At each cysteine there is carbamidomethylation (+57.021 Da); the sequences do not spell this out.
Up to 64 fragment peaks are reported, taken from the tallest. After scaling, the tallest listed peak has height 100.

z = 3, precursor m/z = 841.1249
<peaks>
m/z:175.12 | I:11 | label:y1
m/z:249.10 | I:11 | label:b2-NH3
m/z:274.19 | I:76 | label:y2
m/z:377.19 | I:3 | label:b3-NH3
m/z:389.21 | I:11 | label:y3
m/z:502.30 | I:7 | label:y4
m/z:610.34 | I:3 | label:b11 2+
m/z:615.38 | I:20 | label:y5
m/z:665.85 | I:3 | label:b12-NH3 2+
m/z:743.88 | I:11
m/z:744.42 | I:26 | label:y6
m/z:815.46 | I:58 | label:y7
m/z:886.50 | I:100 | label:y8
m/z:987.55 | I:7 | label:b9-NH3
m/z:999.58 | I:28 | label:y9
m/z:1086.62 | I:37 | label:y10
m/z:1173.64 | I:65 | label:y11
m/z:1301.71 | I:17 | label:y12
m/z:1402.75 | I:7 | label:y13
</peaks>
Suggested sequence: QHKPVVMALNTQSSIAAELIDVR at M+1, 45%; alternatively EHKPVVMALNTQSSIAAELIDVR, 40%
The fragments do not clearly separate these candidates.
Neutral mass: 2520.353 Da (M+1 peak)

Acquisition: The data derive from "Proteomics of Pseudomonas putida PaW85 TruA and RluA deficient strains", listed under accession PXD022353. Derived from Pseudomonas putida KT2440. The sample: strain: PaW85 (KT2440 isogenic); material: whole cells; genotype: wild type; medium: M9 glucose + casamino acids; time: mid-log phase. Peptides were generated by digestion with trypsin. Recorded on LTQ Orbitrap XL.